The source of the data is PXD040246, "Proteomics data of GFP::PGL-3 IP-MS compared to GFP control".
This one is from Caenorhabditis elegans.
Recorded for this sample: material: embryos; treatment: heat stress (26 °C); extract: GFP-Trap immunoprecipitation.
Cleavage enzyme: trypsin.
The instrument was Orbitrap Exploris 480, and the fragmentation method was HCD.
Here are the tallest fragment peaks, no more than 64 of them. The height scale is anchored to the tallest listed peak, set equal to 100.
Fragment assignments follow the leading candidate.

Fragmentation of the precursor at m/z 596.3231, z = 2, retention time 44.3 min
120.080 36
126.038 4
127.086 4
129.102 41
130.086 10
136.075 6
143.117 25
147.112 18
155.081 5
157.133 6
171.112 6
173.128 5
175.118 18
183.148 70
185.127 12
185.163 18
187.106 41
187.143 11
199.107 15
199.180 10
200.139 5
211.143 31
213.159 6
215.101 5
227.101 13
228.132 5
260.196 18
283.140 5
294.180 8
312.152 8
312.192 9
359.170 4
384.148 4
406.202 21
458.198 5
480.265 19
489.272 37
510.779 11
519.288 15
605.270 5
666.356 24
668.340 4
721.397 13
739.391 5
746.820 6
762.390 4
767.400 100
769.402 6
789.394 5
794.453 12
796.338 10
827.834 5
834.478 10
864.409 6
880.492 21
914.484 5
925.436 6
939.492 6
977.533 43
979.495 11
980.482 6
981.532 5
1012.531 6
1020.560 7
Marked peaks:
y1 +R	175.12
y4 +GSS	406.20
y5 +I	519.29
y6 +F	666.36
y7 +T	767.40
y8 +I	880.49
y9 +P	977.53
y9^2	489.27
b2 +DV	215.10
b3 +P	312.15
y9-H2O^2	480.27
a2	187.11
internal IG-CO	143.12
internal IG	171.11
internal PI-CO	183.15
internal PI	211.14
internal PIT-H2O	294.18
internal PIT	312.19
imm. F	120.08
Top candidate: DVPITFIGSSR (confident)
Calculated monoisotopic mass: 1190.6295 Da; Precursor mass error: +1.8 ppm; Explained intensity: 58%; Bond coverage: 7 of 10; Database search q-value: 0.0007; Source protein: Meiotic spindle formation protein 2 (mei-2, O44740); Species: Caenorhabditis elegans; Observed mass: 1190.632 Da; Order not shown by the fragments: D1-V2, G8-S10